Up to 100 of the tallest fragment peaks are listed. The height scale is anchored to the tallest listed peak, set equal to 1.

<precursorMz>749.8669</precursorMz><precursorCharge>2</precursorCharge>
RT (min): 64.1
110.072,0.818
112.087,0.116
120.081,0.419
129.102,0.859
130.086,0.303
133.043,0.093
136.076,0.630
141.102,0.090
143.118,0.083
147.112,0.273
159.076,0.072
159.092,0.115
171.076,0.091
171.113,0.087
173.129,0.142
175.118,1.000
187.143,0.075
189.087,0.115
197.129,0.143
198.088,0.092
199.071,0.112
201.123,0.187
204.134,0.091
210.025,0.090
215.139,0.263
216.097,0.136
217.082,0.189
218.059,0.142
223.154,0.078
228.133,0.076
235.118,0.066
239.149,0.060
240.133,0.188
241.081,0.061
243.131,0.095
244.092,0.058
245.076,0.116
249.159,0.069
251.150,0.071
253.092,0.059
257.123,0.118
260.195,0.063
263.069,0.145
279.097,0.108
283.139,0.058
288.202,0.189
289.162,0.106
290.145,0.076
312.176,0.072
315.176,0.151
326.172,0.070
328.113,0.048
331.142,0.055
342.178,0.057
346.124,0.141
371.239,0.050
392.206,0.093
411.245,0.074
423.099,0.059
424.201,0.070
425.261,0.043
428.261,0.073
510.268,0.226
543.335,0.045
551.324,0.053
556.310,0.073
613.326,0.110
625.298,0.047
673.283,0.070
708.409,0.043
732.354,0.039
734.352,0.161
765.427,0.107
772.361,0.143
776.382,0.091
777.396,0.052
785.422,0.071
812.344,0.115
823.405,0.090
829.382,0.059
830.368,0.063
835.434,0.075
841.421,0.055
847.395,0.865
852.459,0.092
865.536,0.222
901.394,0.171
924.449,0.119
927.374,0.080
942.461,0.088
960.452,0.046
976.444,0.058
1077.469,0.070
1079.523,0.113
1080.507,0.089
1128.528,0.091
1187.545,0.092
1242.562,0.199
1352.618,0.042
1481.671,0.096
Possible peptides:
- KQNNLEFDSFTR (very high)
Calculated mass: 1497.7212 Da | Mass error: -1.3 ppm | Share of listed intensity explained: 19% | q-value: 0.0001 | Protein's organism: Schistosoma mansoni
Matched peaks: 175.118 is y1; 510.268 is y4; 625.298 is y5; 772.361 is y6; 901.394 is y7; 1128.528 is y9; 1242.562 is y10; 1352.618 is y11-H2O; 239.149 is b2-H2O; 240.133 is b2-NH3; 112.087 is imm. R-NH3; 120.081 is imm. F

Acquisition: Taxonomy: Schistosoma mansoni. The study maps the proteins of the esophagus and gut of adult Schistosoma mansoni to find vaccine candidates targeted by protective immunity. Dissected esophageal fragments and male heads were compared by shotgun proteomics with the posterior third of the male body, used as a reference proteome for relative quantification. Conditions of this sample: material: male head; time: adult, 45 days after mouse infection; sex: male. Digestion enzyme: trypsin.